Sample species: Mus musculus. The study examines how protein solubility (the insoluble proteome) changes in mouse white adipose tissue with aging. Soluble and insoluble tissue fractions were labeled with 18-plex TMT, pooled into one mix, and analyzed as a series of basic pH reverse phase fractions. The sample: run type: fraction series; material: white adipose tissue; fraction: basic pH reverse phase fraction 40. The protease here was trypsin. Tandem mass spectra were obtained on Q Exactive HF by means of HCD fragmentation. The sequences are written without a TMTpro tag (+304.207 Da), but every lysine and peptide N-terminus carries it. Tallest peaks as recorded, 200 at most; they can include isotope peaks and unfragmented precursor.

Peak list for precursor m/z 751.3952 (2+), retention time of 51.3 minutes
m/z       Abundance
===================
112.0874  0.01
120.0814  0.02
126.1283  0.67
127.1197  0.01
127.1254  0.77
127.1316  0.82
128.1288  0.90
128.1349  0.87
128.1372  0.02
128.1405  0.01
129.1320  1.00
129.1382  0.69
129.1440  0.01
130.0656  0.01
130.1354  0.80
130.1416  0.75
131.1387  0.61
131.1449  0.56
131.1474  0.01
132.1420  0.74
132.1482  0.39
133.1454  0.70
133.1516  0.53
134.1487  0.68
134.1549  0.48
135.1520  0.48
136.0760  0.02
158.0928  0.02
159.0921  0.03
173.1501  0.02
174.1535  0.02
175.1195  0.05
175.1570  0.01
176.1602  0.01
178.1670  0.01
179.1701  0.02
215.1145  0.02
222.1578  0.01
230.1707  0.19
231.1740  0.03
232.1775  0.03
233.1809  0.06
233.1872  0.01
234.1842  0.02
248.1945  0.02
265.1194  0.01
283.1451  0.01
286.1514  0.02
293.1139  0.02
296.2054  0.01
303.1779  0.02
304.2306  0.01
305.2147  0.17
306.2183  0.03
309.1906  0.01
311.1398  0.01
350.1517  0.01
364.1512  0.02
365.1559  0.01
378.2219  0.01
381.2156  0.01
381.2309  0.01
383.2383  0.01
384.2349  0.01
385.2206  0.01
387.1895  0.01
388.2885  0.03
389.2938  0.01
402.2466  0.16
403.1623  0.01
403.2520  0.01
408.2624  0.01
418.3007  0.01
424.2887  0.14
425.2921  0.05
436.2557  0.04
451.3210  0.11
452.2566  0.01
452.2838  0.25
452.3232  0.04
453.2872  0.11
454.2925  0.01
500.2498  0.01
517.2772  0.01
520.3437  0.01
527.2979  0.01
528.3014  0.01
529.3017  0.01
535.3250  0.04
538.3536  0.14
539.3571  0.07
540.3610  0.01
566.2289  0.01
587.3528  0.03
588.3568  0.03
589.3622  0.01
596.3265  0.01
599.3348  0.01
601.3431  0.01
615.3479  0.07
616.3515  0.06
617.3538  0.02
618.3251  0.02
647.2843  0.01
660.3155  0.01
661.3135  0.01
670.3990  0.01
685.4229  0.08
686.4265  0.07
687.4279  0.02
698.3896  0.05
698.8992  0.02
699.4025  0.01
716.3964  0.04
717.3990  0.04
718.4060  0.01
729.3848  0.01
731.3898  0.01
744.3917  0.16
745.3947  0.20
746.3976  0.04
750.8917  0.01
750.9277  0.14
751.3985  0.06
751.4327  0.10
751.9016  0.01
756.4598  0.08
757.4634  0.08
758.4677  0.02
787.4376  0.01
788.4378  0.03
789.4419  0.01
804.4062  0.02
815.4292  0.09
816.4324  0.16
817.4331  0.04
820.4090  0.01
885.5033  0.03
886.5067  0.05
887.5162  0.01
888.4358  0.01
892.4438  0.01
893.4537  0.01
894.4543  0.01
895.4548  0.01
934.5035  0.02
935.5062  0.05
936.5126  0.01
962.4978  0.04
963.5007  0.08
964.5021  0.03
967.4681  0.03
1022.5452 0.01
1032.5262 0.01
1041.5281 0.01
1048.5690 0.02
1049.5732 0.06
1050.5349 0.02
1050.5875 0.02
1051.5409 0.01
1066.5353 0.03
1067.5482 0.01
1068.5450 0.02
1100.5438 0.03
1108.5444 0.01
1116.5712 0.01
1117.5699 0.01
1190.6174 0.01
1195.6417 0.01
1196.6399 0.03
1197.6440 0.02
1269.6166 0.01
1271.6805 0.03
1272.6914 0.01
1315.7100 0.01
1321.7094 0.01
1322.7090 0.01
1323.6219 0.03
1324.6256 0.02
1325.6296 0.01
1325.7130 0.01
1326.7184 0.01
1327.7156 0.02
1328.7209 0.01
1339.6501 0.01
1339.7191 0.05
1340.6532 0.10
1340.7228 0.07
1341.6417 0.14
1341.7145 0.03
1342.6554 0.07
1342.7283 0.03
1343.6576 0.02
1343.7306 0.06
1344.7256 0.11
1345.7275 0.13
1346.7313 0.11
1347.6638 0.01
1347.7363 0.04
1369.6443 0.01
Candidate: MVYWTDVAGR (0.90)
Elemental formula: C62[13C]7H105N15[15N]2O18S; Monoisotopic mass: 1500.7720 Da; Mass error: +2.6 ppm; Explained intensity: 73%; Cleavages seen: 8 of 9; Neutral mass: 1500.776 Da
Annotation: 112.09: imm(R-NH3), 126.13: reporter, 127.12: reporter, 127.13: reporter, 127.13: reporter, 128.13: reporter, 128.13: reporter, 128.14: reporter, 128.14: reporter, 129.13: reporter, 129.14: reporter, 129.14: reporter, 130.14: reporter, 130.14: reporter, 131.14: reporter, 131.14: reporter, 131.15: reporter, 132.14: reporter, 132.15: reporter, 133.15: reporter, 133.15: reporter, 134.15: reporter, 134.15: reporter, 135.15: reporter, 136.08: imm(Y), 158.09: y1-NH3, 159.09: imm(W), 175.12: y1, 215.11: y2-NH3, 286.15: y3-NH3, 303.18: y3, 305.21: cleaved tag, 306.22: cleaved tag isotope, 384.23: y4-H2O, 385.22: y4-NH3, 402.25: y4, 403.25: y4 isotope, 408.26: a1, 436.26: b1, 500.25: y5-NH3, 517.28: y5, 535.33: b2, 618.33: y6, 670.40: a3, 698.39: b3, 751.40: parent++, 751.90: parent++ isotope, 804.41: y7, 967.47: y8, 1066.54: y9, 1100.54: b6
Probable co-eluting peptide: FYEAFSK (2+, m/z 750.42): 451.32: y1, 538.35: y2, 615.35: b2, 685.42: y3, 744.39: b3, 756.46: y4, 815.43: b4, 885.50: y5, 962.50: b5, 1048.57: y6